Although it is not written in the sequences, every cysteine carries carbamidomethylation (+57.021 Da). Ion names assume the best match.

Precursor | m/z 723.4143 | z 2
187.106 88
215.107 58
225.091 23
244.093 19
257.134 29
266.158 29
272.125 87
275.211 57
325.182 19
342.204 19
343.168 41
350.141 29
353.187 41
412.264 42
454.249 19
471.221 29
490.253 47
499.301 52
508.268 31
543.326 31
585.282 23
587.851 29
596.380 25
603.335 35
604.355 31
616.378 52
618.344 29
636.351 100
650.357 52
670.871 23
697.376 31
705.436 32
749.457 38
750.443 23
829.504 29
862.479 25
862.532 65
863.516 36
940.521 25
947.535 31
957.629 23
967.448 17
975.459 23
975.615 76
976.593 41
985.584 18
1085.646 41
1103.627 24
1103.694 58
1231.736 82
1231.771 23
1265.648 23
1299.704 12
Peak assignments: 275.21: y2 +KK, 412.26: y3 +H, 499.30: y4 +S, 636.35: y5 +H, 862.53: y7 +LL, 975.62: y8 +I, 587.85: y10(2+) +AQ, 1231.74: y11 +G, 616.38: y11(2+), 215.11: b2 +DV, 272.13: b3 +G, 471.22: b5 +AQ, 697.38: b7 +IL, 947.54: b9 +LH, 1299.70: b12 +SHK, 650.36: b12(2+), 618.34: y5-18, 1085.65: y9-18, 543.33: y9-18(2+), 187.11: a2, 490.25: int HSHK
Peptide call: DVGAQILLHSHKK
Certainty: 99%
Calculated monoisotopic mass: 1444.8150 Da
Error: -0.7 ppm
Intensity explained: 55%
Backbone bonds with an ion: 10 of 12
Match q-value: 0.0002
From protein: Cytosolic non-specific dipeptidase (CNDP2, Q96KP4)
Location: 290-302
Precursor neutral mass: 1444.814 Da

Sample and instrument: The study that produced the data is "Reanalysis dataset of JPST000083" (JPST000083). Taxonomy: Homo sapiens. Conditions of this sample: strain: 414C2 induced pluripotent stem cell line; material: cells. The enzyme used for digestion was trypsin. Instrument used: TripleTOF 5600.